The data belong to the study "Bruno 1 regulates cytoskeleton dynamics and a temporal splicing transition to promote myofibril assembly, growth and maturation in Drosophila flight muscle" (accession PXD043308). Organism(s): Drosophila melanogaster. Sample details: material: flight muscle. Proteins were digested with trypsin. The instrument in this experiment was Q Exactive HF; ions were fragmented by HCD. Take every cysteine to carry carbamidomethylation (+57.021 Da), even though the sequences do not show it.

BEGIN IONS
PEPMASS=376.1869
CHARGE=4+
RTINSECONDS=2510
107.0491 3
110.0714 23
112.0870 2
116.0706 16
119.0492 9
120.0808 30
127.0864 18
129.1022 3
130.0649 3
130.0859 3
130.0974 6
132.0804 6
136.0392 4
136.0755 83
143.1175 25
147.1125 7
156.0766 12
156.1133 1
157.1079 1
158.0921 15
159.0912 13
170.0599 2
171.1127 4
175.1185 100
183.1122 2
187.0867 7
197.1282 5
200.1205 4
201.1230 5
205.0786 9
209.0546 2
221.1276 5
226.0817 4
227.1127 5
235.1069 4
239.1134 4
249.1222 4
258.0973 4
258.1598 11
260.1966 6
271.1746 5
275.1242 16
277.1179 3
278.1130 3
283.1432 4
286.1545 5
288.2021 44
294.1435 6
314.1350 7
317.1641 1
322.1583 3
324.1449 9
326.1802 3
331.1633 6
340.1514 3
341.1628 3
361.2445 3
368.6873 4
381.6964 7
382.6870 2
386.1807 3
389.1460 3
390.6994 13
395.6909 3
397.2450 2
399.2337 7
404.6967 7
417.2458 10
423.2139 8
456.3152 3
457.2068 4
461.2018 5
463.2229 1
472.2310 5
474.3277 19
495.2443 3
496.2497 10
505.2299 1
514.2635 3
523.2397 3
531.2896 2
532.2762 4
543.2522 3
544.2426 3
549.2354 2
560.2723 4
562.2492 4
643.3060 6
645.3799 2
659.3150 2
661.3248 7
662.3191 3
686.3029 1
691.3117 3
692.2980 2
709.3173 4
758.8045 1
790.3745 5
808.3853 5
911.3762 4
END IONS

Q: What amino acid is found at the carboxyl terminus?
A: That is arginine (R).

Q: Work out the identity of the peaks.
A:
m/z 110.0714: immonium H
m/z 112.0870: immonium R-NH3
m/z 120.0808: immonium F
m/z 136.0755: immonium Y
m/z 157.1079: y1-H2O
m/z 158.0921: y1-NH3
m/z 159.0912: immonium W
m/z 175.1185: y1
m/z 200.1205: y3-H2O²⁺
m/z 221.1276: int. TF-CO
m/z 239.1134: int. HT
m/z 249.1222: int. TF
m/z 258.1598: a2
m/z 271.1746: y2-NH3
m/z 275.1242: int. HH
m/z 278.1130: int. YN
m/z 286.1545: b2
m/z 288.2021: y2
m/z 322.1583: b5-H2O²⁺
m/z 324.1449: int. WH
m/z 331.1633: b5²⁺
m/z 386.1807: int. HTF
m/z 395.6909: b6-H2O²⁺
m/z 399.2337: y3-H2O
m/z 404.6967: b6²⁺
m/z 417.2458: y3
m/z 423.2139: b3
m/z 461.2018: int. WHH
m/z 463.2229: y7-NH3²⁺
m/z 514.2635: y4-NH3
m/z 523.2397: int. HHTF
m/z 531.2896: y4
m/z 532.2762: a4
m/z 543.2522: b8²⁺
m/z 560.2723: b4
m/z 562.2492: int. WHHT
m/z 643.3060: b5-H2O
m/z 661.3248: b5
m/z 790.3745: b6-H2O
m/z 808.3853: b6

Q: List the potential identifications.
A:
- VWHHTFYNELR: high

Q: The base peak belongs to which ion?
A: Ion: y1. m/z: 175.1185. Corresponds to the last residue (R), charge 1+.

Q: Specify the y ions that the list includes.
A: y1, y2, y3 and y4.

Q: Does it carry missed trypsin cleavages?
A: No, none.